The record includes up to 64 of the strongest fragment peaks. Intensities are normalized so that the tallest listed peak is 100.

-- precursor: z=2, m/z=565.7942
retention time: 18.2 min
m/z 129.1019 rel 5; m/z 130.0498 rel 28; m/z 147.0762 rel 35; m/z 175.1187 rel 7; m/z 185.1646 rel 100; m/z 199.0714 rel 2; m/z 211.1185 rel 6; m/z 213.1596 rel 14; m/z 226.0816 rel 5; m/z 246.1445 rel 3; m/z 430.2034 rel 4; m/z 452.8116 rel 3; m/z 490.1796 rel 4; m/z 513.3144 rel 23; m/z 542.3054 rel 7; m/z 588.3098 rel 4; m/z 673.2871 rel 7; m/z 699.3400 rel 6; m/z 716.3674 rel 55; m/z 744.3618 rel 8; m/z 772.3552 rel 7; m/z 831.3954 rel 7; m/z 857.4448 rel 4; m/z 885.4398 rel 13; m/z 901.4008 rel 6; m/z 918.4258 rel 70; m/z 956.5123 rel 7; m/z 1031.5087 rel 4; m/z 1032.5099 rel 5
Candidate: VISDARENVQ (confidence 0.99)
Modified residues: none
Formula: C46H79N15O18
Bonds covered: 6 of 9
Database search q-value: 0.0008
Observed mass: 1129.574 Da
Assignments:
m/z 129.1019 rel 5 label n/a; m/z 130.0498 rel 28 label y(1)-NH3; m/z 147.0762 rel 35 label y(1); m/z 175.1187 rel 7 label n/a; m/z 185.1646 rel 100 label a(2); m/z 199.0714 rel 2 label n/a; m/z 211.1185 rel 6 label n/a; m/z 213.1596 rel 14 label b(2); m/z 226.0816 rel 5 label n/a; m/z 246.1445 rel 3 label y(2); m/z 430.2034 rel 4 label int SDAR; m/z 452.8116 rel 3 label n/a; m/z 490.1796 rel 4 label n/a; m/z 513.3144 rel 23 label n/a; m/z 542.3054 rel 7 label n/a; m/z 588.3098 rel 4 label n/a; m/z 673.2871 rel 7 label n/a; m/z 699.3400 rel 6 label y(6)-NH3; m/z 716.3674 rel 55 label y(6); m/z 744.3618 rel 8 label n/a; m/z 772.3552 rel 7 label n/a; m/z 831.3954 rel 7 label y(7); m/z 857.4448 rel 4 label a(8); m/z 885.4398 rel 13 label b(8); m/z 901.4008 rel 6 label y(8)-NH3; m/z 918.4258 rel 70 label y(8); m/z 956.5123 rel 7 label n/a; m/z 1031.5087 rel 4 label y(9); m/z 1032.5099 rel 5 label y(9) M+1

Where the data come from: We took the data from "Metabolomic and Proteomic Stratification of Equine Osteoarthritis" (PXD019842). The analysed material came from Equus caballus. The sample: material: synovial fluid; extract: ProteoMiner depleted. Protein digestion was performed with trypsin. Mass spectrometer used: Q Exactive.